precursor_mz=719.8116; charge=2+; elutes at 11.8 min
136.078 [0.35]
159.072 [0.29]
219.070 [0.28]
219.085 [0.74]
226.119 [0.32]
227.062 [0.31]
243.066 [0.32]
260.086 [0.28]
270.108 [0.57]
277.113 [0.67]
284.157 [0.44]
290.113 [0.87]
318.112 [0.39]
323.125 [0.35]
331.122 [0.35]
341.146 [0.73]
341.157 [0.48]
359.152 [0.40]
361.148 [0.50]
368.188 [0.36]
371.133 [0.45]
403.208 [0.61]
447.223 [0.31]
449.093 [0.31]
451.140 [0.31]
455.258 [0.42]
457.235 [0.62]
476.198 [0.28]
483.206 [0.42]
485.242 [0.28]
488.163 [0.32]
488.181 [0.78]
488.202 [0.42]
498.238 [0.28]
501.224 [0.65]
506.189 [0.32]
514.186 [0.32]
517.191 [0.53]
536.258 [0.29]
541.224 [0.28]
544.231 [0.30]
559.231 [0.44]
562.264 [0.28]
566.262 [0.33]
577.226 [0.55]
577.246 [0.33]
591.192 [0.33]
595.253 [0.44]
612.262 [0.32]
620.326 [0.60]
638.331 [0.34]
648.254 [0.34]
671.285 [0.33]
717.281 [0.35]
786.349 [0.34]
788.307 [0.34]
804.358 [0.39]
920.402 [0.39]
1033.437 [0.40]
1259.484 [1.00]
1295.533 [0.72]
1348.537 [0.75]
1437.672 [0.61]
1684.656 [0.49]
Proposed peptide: ESAAM[Oxidation]AASANIENSG (confidence 99%)
PTMs: oxidation on M5 | Chemical formula: C55H91N17O26S | Calculated monoisotopic mass: 1437.6042 Da | Error: +3.1 ppm | Bonds covered: 7 of 14 | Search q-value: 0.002 | Neutral mass: 1437.609 Da | Order taken from the database: E1-A4, S8-N10, N13-G15
Fragment matches:
1259.484,b_13-NH3
290.113,int. AAM[Oxidation]
488.181,b_5-H2O
341.146,b_4-H2O
277.113,y_3
501.224,y_5-H2O
270.108,b_3-H2O
577.226,b_6
361.148,int. AAM[Oxidation]A
559.231,b_6-H2O
359.152,b_4
1033.437,b_11
920.402,b_10
717.281,b_8-H2O
331.122,int. ENS
788.307,b_9-H2O
648.254,b_7
506.189,b_5
260.086,y_3-NH3

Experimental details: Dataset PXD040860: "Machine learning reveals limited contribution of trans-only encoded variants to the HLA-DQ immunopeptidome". Sampled organism(s): Homo sapiens. The peptides were measured without protease digestion. Instrument = TripleTOF 5600.